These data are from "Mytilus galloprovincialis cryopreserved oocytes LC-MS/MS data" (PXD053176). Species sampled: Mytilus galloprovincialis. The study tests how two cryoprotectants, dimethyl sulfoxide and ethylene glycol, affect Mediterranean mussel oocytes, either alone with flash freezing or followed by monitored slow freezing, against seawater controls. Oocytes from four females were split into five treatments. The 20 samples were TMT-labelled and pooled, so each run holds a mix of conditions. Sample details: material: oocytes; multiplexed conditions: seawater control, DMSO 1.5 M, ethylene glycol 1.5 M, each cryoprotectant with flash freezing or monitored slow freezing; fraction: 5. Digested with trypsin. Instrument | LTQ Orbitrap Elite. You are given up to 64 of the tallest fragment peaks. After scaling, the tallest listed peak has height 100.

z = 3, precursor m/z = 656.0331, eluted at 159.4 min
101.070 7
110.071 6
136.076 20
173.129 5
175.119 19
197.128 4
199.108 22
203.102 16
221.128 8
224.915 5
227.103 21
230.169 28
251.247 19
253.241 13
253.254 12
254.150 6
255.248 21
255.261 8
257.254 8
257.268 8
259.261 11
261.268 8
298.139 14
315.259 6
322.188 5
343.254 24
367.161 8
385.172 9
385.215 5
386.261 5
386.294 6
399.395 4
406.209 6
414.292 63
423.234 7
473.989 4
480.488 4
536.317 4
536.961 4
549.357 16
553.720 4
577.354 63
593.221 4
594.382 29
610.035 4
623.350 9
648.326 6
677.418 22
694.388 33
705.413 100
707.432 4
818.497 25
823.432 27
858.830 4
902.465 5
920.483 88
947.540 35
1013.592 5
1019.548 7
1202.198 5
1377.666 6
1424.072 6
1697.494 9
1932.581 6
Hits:
1. [TMT6plex]-LAYQLEVPEASITFR, very strong, 99%
Mods: a TMT 6/10/11-plex tag on the N-terminus
Calculated monoisotopic mass: 1965.0774 Da
Bond coverage: 14 of 14
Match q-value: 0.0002
From protein: Mitochondrial import receptor subunit TOM40 (MGAL_10B074369, A0A8B6EVJ7)
Residues whose order the peaks leave open: none
Peaks accounted for: immonium Q = 101.070 | immonium Y = 136.076 | y_1 = 175.119 | internal VP = 197.128 | internal PE-CO = 199.108 | internal PE = 227.103 | tag ion = 230.169 | internal PEA = 298.139 | a_1 = 315.259 | y_2 = 322.188 | b_1 = 343.254 | internal PEAS = 385.172 | a_2 = 386.294 | y_3-NH3 = 406.209 | b_2 = 414.292 | y_3 = 423.234 | y_4 = 536.317 | a_3 = 549.357 | b_3 = 577.354 | y_5 = 623.350 | a_4 = 677.418 | y_6 = 694.388 | b_4 = 705.413 | b_5 = 818.497 | y_7 = 823.432 | y_8-H2O = 902.465 | y_8 = 920.483 | b_6 = 947.540 | y_9 = 1019.548